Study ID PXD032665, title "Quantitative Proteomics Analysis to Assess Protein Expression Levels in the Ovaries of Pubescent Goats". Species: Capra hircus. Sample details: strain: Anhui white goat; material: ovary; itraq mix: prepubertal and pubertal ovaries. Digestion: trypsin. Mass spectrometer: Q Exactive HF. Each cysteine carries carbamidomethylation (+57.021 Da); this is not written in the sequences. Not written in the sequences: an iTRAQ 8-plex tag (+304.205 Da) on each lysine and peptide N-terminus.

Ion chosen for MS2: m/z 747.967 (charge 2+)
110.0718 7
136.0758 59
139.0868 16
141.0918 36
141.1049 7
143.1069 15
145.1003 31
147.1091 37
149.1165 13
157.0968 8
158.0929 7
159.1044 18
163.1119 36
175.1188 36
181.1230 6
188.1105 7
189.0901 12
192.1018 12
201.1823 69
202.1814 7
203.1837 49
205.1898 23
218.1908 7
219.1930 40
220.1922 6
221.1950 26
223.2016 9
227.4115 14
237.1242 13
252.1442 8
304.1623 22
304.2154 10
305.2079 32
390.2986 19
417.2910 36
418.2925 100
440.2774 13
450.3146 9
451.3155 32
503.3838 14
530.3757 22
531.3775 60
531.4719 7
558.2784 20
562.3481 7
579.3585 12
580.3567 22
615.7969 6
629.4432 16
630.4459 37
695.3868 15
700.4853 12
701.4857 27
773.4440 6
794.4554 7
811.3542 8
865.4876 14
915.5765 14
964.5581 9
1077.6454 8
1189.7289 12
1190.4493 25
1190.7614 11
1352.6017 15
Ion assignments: y1 +K (451.32) | y2 +E (580.36) | y3 +D (695.39) | y4 +V (794.46) | y5 +A (865.49) | y6 +V (964.56) | y7 +L (1077.65) | b1 +L (418.29) | b2 +L (531.38) | b3 +V (630.45) | b4 +A (701.49) | b6 +VD (915.58) | y2-H2O (562.35) | a1 (390.30) | a2 (503.38)
Top hit: LLVAVDEK
P(correct): 99%
Chemical formula: C54[13C]14H119N15[15N]2O19
Calculated monoisotopic mass: 1493.9279 Da
Intensity explained: 29%
Bond coverage: 7 of 7
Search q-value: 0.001
Species: Capra hircus